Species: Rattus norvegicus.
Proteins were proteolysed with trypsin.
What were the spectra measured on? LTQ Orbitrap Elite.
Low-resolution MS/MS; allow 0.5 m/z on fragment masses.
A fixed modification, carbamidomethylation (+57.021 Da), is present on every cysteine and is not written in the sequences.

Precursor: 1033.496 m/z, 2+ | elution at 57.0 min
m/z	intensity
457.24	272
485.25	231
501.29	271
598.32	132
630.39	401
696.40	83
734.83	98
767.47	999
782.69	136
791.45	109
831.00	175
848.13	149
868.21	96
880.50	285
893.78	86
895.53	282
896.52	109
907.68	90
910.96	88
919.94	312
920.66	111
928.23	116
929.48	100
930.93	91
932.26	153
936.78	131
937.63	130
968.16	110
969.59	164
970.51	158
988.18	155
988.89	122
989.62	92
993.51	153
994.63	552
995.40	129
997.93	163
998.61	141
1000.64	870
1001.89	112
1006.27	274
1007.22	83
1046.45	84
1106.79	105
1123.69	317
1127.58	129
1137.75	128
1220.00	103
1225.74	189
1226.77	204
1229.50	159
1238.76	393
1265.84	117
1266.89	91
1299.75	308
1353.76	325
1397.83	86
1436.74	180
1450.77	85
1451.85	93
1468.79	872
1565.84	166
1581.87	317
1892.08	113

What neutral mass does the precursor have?
A neutral mass of 2064.977 Da follows from (m/z − 1.00728) × 2.

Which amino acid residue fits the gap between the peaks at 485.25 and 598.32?
The spacing comes out at 113.07. That corresponds to leucine or isoleucine (L/I), residue mass 113.08.

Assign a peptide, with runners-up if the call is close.
(-17.03)-QPYIIDDDENIHENIVR, 99%

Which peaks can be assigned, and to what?
y6 (767.47), y12 (1468.79), y8 (994.63), y5 (630.39), y10 (1238.76), y11 (1353.76), y9 (1123.69), y13 (1581.87), b11 (1299.75), y7 (880.50), y4 (501.29), b4 (485.25), b12 (1436.74), b13 (1565.84), y14^2 (848.13), b5 (598.32), b16 (1892.08), y15-18^2 (920.66), y13^2 (791.45), y12-18 (1450.77), b6-17 (696.40)